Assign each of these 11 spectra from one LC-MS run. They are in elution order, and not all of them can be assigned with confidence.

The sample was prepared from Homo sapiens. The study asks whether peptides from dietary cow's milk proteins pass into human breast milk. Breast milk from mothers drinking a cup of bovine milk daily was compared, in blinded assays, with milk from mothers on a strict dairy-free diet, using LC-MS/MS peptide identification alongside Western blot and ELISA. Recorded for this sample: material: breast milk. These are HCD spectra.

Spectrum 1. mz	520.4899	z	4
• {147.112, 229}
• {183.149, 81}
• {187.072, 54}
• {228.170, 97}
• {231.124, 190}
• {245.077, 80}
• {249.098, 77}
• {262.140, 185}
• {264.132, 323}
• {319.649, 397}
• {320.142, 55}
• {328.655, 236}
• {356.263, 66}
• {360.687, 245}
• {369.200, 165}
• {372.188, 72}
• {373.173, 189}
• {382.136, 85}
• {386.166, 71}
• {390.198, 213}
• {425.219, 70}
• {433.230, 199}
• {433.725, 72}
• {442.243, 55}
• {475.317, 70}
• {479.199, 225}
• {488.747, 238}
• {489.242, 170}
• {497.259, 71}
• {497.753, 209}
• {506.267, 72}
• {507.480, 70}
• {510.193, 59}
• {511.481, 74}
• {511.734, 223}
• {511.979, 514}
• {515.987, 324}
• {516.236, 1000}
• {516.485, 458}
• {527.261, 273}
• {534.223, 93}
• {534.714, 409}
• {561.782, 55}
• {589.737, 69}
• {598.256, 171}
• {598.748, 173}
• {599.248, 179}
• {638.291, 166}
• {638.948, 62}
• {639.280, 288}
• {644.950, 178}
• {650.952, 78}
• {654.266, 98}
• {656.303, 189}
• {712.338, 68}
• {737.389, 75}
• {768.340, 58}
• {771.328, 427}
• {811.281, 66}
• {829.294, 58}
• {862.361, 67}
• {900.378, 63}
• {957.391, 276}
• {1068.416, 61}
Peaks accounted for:
mz,ion
147.112,y(1) +K
262.140,y(2) +D
390.198,y(3) +Q
527.261,y(4) +H
264.132,y(4)^2
656.303,y(5) +E
328.655,y(5)^2
771.328,y(6) +D
386.166,y(6)^2
900.378,y(7) +E
957.391,y(8) +G
479.199,y(8)^2
650.952,y(16)^3
228.170,b(2) +KV
356.263,b(3) +K
737.389,b(6) +HED
369.200,b(6)^2
433.230,b(7)^2 +Q
497.259,b(8)^2 +Q
561.782,b(9)^2 +Q[Deamidated]
644.950,b(16)^3
372.188,y(3)-H2O
373.173,y(3)-NH3
638.291,y(5)-H2O
639.280,y(5)-NH3
319.649,y(5)-H2O^2
320.142,y(5)-NH3^2
1068.416,y(9)-H2O
534.714,y(9)-H2O^2
598.748,y(10)-H2O^2
475.317,b(4)-H2O
360.687,b(6)-NH3^2
488.747,b(8)-NH3^2
768.340,b(13)-NH3^2
515.987,parent-H2O^4
516.236,parent-NH3^4
187.072,int(Q[Deamidated]G)
245.077,int(ED)
382.136,int(HED)
510.193,int(HEDQ)
516.485,parent-NH3^4 13C
599.248,y(10)-H2O^2 13C
Interpretation: KVKHEDQQQ[Deamidated]GEDEHQDK
Posterior probability: 40%
Not ruled out: KVKHEDQQ[Deamidated]QGEDEHQDK 40%; KVKHEDQ[Deamidated]QQGEDEHQDK 20%
Localization is not certain.
Protein's organism: Homo sapiens

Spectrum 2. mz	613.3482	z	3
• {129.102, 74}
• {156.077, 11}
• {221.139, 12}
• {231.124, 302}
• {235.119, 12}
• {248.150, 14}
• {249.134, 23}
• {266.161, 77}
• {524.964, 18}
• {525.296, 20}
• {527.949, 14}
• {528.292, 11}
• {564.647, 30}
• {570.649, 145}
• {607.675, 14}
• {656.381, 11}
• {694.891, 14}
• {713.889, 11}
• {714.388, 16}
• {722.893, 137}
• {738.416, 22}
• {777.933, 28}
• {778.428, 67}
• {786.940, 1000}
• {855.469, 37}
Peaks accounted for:
mz,ion
656.381,y(5)
694.891,y(11)^2
738.416,y(12)^2 +S
786.940,y(13)^2 +P
524.964,y(13)^3
855.469,y(14)^2 +H
570.649,y(14)^3
266.161,b(2) +KH
129.102,y(1)-H2O
777.933,y(13)-H2O^2
778.428,y(13)-NH3^2
248.150,b(2)-H2O
249.134,b(2)-NH3
607.675,parent-NH3^3
235.119,int(HP)
525.296,y(13)^3 13C
Interpretation: KHPSPRTQHIQQPRK
Posterior probability: 90%
Not ruled out: nothing close
Error: +2.4 ppm | Protein's organism: Homo sapiens | Order not shown by the fragments: P5-I10, Q11-K15

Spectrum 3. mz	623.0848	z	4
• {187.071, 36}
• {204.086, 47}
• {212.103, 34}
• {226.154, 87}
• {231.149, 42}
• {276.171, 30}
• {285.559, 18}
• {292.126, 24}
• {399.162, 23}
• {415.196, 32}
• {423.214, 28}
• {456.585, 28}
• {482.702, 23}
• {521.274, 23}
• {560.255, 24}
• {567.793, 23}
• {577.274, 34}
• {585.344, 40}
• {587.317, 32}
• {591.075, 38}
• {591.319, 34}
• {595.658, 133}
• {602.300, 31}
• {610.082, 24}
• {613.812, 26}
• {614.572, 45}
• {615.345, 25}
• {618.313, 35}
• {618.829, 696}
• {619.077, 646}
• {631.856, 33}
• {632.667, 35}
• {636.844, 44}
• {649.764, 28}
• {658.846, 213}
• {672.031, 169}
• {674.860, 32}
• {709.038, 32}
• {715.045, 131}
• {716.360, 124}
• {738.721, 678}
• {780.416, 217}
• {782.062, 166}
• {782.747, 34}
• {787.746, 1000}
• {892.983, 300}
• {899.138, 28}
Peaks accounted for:
mz,ion
658.846,y(11)^2
716.360,y(12)^2 +D
780.416,y(13)^2 +K
672.031,y(17)^3
715.045,y(18)^3 +E
738.721,y(19)^3 +A
787.746,y(20)^3 +F
276.171,b(2) +KF
587.317,b(10)^2
892.983,b(15)^2
595.658,b(15)^3
415.196,y(3)-H2O
618.829,parent-NH3^4
226.154,int(PK)
619.077,parent-NH3^4 13C
Interpretation: KFAETQPKKDTPRKEKGSREE
Posterior probability: 90%
Not ruled out: nothing close
Error: +2.7 ppm | Protein's organism: Homo sapiens | Order not shown by the fragments: T5-K8, T11-E15, K16-E21

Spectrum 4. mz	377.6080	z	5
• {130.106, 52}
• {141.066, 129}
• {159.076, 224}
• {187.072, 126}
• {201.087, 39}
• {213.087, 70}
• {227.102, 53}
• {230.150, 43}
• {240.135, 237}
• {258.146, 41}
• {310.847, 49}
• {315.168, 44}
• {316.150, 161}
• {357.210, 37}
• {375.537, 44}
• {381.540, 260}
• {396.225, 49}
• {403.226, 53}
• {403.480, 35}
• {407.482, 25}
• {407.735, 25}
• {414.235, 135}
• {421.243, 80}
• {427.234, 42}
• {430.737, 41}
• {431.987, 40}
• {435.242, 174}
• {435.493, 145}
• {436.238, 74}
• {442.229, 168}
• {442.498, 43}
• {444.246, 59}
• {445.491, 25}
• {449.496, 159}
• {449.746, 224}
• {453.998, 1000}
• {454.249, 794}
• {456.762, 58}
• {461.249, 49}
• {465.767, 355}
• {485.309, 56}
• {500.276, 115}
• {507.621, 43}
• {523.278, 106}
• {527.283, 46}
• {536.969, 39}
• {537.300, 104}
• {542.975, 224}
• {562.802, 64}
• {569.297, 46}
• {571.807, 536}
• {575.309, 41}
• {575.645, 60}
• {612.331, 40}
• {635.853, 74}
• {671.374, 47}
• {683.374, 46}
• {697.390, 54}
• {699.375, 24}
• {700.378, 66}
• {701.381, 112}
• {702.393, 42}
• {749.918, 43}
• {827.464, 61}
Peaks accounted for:
mz,ion
316.150,y(3) +PEA
444.246,y(4) +K
701.381,y(6) +EK
465.767,y(8)^2 +TK
310.847,y(8)^3
523.278,y(9)^2 +D
571.807,y(10)^2 +P
381.540,y(10)^3
635.853,y(11)^2 +K
700.378,y(12)^2 +E
500.276,y(13)^3 +V
542.975,y(14)^3 +K
201.087,y(2)-H2O
683.374,y(6)-H2O
456.762,y(8)-H2O^2
562.802,y(10)-H2O^2
315.168,int(GEK)
414.235,int(GEKV)
442.229,int(KPDT)
485.309,int(KVEK)
Interpretation: AGEKVEKPDTKEKKPEA
Posterior probability: 99%
Not ruled out: nothing close
Error: +1.9 ppm | Protein's organism: Homo sapiens | Order not shown by the fragments: A1-E3, T10-K11, E12-K13, P15-A17

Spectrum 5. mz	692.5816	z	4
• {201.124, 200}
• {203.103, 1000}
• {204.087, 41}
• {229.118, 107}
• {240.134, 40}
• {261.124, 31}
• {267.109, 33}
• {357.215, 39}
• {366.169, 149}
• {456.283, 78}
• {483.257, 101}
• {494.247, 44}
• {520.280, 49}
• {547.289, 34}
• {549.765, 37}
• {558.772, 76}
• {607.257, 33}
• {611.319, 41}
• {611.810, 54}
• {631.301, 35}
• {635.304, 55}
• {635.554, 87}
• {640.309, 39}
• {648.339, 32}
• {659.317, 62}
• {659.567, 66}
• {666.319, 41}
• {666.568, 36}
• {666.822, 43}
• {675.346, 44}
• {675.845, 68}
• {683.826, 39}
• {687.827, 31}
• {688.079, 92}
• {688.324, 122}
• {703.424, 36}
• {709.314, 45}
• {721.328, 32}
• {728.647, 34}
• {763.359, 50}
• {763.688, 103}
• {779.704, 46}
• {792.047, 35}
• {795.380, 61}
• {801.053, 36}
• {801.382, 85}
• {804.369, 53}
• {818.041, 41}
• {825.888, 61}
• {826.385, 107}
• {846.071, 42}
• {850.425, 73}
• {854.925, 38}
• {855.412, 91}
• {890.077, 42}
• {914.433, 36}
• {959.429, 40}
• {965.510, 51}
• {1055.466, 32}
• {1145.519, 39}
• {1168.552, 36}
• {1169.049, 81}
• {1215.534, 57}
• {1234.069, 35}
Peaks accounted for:
mz,ion
203.103,y(2) +PS
366.169,y(3) +Y
850.425,y(7)
494.247,y(8)^2 +H
558.772,y(9)^2 +E
709.314,y(12)^2 +GED
635.304,y(21)^4
229.118,b(2) +VE
357.215,b(3) +K
456.283,b(4) +V
965.510,b(8)
483.257,b(8)^2
547.289,b(9)^2 +Q
611.319,b(10)^2 +Q
675.346,b(11)^2 +Q
825.888,b(14)^2 +GED
763.359,b(19)^3
801.053,b(20)^3 +I
855.412,b(21)^3 +Y
549.765,y(9)-H2O^2
703.424,b(6)-H2O
201.124,a(2)
687.827,parent-H2O^4
688.079,parent-NH3^4
261.124,int(YP)
267.109,int(HE)
520.280,int(DKIY)
635.554,y(21)^4 13C
675.845,b(11)^2 13C
688.324,parent-NH3^4 13C
763.688,b(19)^3 13C
801.382,b(20)^3 13C
826.385,b(14)^2 13C
Interpretation: VEKVKHEDQQQGEDEHQDKIYPS as its M+1 isotope
Posterior probability: 90%
Not ruled out: nothing close
Protein's organism: Homo sapiens | Order not shown by the fragments: V1-E2, K5-D8, G12-D14, Q17-K19, P22-S23

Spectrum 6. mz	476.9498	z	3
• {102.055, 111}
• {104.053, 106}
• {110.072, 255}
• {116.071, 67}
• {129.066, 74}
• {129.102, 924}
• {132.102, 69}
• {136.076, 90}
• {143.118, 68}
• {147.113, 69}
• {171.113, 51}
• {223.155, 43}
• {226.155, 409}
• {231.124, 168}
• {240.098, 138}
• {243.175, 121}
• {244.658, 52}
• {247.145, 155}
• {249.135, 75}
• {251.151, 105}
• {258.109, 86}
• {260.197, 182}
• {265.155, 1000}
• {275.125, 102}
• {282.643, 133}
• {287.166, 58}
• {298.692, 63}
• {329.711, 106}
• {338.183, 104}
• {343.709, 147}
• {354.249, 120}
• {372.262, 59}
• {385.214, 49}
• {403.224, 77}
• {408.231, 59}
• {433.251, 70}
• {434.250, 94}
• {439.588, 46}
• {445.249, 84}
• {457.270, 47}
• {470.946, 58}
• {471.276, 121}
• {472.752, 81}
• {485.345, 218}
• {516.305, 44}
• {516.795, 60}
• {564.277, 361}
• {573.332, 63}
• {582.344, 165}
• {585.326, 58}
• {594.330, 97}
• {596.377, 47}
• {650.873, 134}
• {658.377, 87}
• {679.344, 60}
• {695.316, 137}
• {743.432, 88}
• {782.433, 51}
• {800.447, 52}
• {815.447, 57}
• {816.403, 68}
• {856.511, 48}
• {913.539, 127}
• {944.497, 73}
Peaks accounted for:
mz,ion
132.102,y(1) +L
260.197,y(2) +K
485.345,y(4) +PK
243.175,y(4)^2
743.432,y(6) +EE
856.511,y(7) +L
913.539,y(8) +G
457.270,y(8)^2
582.344,y(10)^2 +HL
650.873,y(11)^2 +H
434.250,y(11)^3
403.224,b(3) +KHH
516.305,b(4) +L
573.332,b(5) +G
287.166,b(5)^2
343.709,b(6)^2 +L
815.447,b(7) +E
408.231,b(7)^2
944.497,b(8) +E
472.752,b(8)^2
585.326,b(10)^2 +PK
596.377,y(5)-H2O
298.692,y(5)-H2O^2
249.135,b(2)-NH3
385.214,b(3)-H2O
470.946,parent-H2O^3
471.276,parent-NH3^3
354.249,int(PKK)
102.055,Imm-E
110.072,Imm-H
Interpretation: KHHLGLEEPKKL
Posterior probability: 99%
Not ruled out: nothing close
Error: +1.9 ppm | Protein's organism: Homo sapiens | Order not shown by the fragments: P9-K10

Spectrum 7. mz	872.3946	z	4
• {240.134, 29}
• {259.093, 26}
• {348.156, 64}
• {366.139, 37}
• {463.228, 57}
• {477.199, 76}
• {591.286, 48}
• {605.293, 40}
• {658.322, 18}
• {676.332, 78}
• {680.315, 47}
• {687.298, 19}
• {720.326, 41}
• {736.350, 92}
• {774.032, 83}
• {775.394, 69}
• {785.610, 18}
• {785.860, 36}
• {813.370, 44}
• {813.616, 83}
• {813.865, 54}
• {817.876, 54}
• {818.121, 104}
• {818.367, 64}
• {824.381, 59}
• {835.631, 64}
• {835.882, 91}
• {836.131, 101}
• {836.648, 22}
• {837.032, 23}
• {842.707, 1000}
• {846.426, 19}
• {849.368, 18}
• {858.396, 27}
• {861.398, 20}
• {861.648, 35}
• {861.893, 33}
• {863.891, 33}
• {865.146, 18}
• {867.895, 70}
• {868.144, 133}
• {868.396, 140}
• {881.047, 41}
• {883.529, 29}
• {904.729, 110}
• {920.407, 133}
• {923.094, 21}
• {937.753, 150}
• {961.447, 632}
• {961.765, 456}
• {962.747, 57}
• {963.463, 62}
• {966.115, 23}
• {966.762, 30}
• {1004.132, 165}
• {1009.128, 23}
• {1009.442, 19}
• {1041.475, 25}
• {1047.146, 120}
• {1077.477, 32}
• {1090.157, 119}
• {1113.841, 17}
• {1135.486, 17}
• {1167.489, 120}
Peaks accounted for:
mz,ion
463.228,y(5)
591.286,y(6) +Q
720.326,y(7) +E
849.368,y(8) +E
1167.489,y(12)
920.407,y(19)^2
1077.477,y(22)^2 +QAD
842.707,y(25)^3 +TRD
881.047,y(26)^3 +D
904.729,y(27)^3 +A
937.753,y(28)^3 +V
1004.132,y(30)^3 +KA
1047.146,y(31)^3 +E
785.610,y(31)^4
1090.157,y(32)^3 +E
1113.841,y(33)^3 +A
835.631,y(33)^4
348.156,b(3) +FAE
477.199,b(4) +E
605.293,b(5) +K
676.332,b(6) +A
775.394,b(7) +V
846.426,b(8) +A
961.447,b(9) +D
824.381,b(15)^2
774.032,b(22)^3
923.094,b(27)^3
966.115,b(28)^3 +E
658.322,b(6)-H2O
867.895,parent-H2O^4
868.144,parent-NH3^4
259.093,int(EE)
785.860,y(31)^4 13C
835.882,y(33)^4 13C
836.131,y(33)^4 13C2
868.396,parent-NH3^4 13C
Interpretation: FAEEKAVADTRDQADGSRASVDSGSSEEQGGSSR
Posterior probability: 90%
Not ruled out: nothing close
Error: -1.0 ppm | Protein's organism: Homo sapiens | Order not shown by the fragments: T10-D12, Q13-D15, G16-D22, S23-S26, G30-R34

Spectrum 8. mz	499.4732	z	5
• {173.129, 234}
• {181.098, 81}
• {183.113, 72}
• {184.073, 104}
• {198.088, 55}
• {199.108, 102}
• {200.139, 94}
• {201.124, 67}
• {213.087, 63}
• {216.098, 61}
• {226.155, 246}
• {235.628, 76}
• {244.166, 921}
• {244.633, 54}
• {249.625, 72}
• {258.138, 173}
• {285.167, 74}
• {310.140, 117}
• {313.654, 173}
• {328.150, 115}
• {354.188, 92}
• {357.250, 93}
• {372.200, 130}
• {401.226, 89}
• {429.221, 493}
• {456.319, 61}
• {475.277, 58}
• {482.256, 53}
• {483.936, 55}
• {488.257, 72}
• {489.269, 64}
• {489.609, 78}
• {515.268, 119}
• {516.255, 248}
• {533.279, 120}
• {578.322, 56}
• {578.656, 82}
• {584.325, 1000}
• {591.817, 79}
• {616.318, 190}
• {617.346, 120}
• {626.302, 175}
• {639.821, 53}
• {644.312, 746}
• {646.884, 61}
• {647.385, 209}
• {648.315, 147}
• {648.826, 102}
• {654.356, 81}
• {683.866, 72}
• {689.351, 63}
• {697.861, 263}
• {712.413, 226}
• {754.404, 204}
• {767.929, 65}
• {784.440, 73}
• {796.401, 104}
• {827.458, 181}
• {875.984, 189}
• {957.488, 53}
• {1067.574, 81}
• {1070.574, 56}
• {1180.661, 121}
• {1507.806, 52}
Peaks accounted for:
mz,ion
244.166,y(2) +PK
357.250,y(3) +I
456.319,y(4) +V
957.488,y(8)
1070.574,y(9) +L
712.413,y(12)^2 +PKK
475.277,y(12)^3
827.458,y(14)^2 +TE
875.984,y(15)^2 +P
584.325,y(15)^3
617.346,y(16)^3 +V
285.167,b(3) +RAG
372.200,b(4) +S
429.221,b(5) +G
516.255,b(6) +S
644.312,b(7) +Q
226.155,y(2)-H2O
1180.661,y(10)-H2O
767.929,y(13)-H2O^2
354.188,b(4)-H2O
249.625,b(6)-H2O^2
626.302,b(7)-H2O
313.654,b(7)-H2O^2
639.821,b(13)-NH3^2
401.226,a(5)
488.257,a(6)
616.318,a(7)
181.098,int(PT-H2O)
198.088,int(SQ-H2O)
199.108,int(PT)
216.098,int(SQ)
310.140,int(PTE-H2O)
328.150,int(PTE)
Interpretation: RAGSGSQVPTEPKKLEENEVIPK
Posterior probability: 99%
Not ruled out: nothing close
Error: +2.5 ppm | Protein's organism: Homo sapiens | Order not shown by the fragments: R1-G3, T10-E11, P12-K14, E16-E19, P22-K23

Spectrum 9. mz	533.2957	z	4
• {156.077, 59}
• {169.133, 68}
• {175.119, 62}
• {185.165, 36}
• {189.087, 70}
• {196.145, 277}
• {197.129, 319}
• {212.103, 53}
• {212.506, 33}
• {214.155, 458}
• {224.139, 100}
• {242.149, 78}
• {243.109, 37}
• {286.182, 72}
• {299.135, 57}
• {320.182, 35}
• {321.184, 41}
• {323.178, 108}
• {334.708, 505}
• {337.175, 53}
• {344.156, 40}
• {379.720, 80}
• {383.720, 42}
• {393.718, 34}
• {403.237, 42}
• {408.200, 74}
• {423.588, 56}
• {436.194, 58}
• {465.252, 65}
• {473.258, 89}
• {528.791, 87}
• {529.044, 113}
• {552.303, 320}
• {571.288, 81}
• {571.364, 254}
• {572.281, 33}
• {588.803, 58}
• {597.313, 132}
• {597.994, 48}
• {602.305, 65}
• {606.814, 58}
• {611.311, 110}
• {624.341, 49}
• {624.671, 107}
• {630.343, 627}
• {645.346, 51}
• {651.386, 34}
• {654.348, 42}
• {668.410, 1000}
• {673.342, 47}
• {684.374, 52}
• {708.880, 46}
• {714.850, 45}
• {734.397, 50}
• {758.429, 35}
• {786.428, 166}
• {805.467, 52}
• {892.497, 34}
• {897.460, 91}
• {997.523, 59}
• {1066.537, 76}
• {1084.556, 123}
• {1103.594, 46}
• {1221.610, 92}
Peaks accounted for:
mz,ion
175.119,y(1) +R
571.364,y(5)
286.182,y(5)^2
668.410,y(6) +P
334.708,y(6)^2
805.467,y(7) +H
403.237,y(7)^2
892.497,y(8) +S
1103.594,y(10) +PN
552.303,y(10)^2
597.994,y(15)^3
630.343,y(16)^3 +P
242.149,b(2) +QI
651.386,y(6)-NH3
224.139,b(2)-H2O
734.397,b(6)-NH3
897.460,b(7)-NH3
654.348,b(11)-H2O^2
214.155,a(2)
528.791,parent-H2O^4
529.044,parent-NH3^4
212.103,int(PN)
299.135,int(PNS)
436.194,int(PNSH)
673.342,int(PQRQY)
786.428,int(PQRQYL)
Interpretation: QIPQRQYLPNSHPPTVVR
Posterior probability: 90%
Not ruled out: nothing close
Error: +2.0 ppm | Protein's organism: Homo sapiens | Order not shown by the fragments: Q1-I2, Q4-L8, P9-N10, P14-V17

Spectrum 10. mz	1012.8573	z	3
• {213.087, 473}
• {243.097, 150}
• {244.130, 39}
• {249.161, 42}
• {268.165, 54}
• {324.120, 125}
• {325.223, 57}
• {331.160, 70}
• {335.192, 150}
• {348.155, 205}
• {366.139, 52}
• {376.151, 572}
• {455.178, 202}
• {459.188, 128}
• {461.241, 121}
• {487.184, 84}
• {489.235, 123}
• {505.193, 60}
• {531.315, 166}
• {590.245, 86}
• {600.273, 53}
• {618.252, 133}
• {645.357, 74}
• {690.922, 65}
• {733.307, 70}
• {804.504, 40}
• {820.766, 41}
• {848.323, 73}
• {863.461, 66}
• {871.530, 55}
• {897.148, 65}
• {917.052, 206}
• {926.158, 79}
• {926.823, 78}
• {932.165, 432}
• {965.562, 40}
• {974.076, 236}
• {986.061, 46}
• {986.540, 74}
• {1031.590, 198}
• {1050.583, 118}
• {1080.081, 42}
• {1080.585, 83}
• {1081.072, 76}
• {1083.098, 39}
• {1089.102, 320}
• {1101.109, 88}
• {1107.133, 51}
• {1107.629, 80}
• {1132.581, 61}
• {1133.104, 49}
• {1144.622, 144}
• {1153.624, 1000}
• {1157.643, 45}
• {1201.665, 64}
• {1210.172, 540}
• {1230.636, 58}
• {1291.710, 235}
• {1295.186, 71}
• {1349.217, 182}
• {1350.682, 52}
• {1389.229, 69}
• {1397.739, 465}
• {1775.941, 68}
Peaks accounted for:
mz,ion
335.192,y(3) +KTS
531.315,y(5) +PV
645.357,y(6) +N
871.530,y(8) +LI
690.922,y(12)^2
917.052,y(16)^2
974.076,y(17)^2 +N
1031.590,y(18)^2 +D
1089.102,y(19)^2 +D
1153.624,y(20)^2 +E
1210.172,y(21)^2 +I
1291.710,y(22)^2 +Y
1349.217,y(23)^2 +D
1397.739,y(24)^2 +P
932.165,y(24)^3
243.097,b(2) +[Acetyl]-AE
455.178,b(4) +PD
618.252,b(5) +Y
965.562,y(17)-NH3^2
1080.081,y(19)-H2O^2
1080.585,y(19)-NH3^2
1144.622,y(20)-H2O^2
1201.665,y(21)-NH3^2
1389.229,y(24)-NH3^2
590.245,a(5)
213.087,int(PD)
325.223,int(PVK)
376.151,int(PDY)
489.235,int(PDYI)
505.193,int(EPDY)
733.307,int(PDYIED)
Interpretation: [Acetyl]-AEPDYIEDDNPELIRPQKLINPVKTS
Posterior probability: 99%
Not ruled out: nothing close
Error: +1.6 ppm | Protein's organism: Homo sapiens | Order not shown by the fragments: A1-E2, P11-I14, R15-K18, P22-V23, K24-S26

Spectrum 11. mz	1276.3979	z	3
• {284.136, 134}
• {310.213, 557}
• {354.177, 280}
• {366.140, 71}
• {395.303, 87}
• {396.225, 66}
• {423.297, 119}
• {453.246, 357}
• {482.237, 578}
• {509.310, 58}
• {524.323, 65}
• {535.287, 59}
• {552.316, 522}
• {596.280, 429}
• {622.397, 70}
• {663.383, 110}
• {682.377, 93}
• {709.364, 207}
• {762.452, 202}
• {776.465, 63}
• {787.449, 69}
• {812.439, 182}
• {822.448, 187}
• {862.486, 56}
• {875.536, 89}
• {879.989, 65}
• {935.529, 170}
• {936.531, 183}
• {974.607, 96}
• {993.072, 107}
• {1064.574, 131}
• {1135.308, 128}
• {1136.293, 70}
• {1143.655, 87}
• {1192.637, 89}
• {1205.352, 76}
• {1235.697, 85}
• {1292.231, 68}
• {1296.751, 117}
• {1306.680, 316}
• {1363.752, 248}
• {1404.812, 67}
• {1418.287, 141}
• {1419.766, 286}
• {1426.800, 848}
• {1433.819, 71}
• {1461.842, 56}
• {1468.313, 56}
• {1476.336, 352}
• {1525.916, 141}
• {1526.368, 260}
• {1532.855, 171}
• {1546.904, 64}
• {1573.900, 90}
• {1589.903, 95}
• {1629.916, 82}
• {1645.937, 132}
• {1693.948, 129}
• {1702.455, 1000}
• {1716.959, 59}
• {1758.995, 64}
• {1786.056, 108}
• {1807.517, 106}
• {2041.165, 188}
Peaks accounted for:
mz,ion
284.136,y(2) +HQ
482.237,y(4) +PT
596.280,y(5) +N
709.364,y(6) +L
822.448,y(7) +L
935.529,y(8) +L
1064.574,y(9) +E
1192.637,y(10) +Q
1306.680,y(11) +N
1419.766,y(12) +L
1532.855,y(13) +L
1645.937,y(14) +L
1716.959,y(15) +A
2041.165,y(18) +PVQ
1296.751,y(23)^2
1426.800,y(25)^2 +PY
1476.336,y(26)^2 +V
1589.903,y(28)^2 +QV
1702.455,y(30)^2 +PQ
1758.995,y(31)^2 +I
1807.517,y(32)^2 +P
1205.352,y(32)^3
310.213,b(3) +VLP
423.297,b(4) +I
776.465,b(7) +PQQ
875.536,b(8) +V
974.607,b(9) +V
1786.056,b(16)
1418.287,y(25)-NH3^2
1693.948,y(30)-NH3^2
395.303,a(4)
354.177,int(PQQ)
396.225,int(PVQA)
453.246,int(PQQV)
509.310,int(PVQAL)
552.316,int(PQQVV)
622.397,int(PVQALL)
663.383,int(PIPQQV)
936.531,y(8) 13C
Interpretation: VLPIPQQVVPYPQRAVPVQALLLNQELLLNPTHQ as its M+1 isotope
Posterior probability: 90%
Not ruled out: nothing close
Protein's organism: Homo sapiens | Order not shown by the fragments: V1-L2, P5-Q6, P10-Y11, P12-V16, P17-Q19, P31-T32, H33-Q34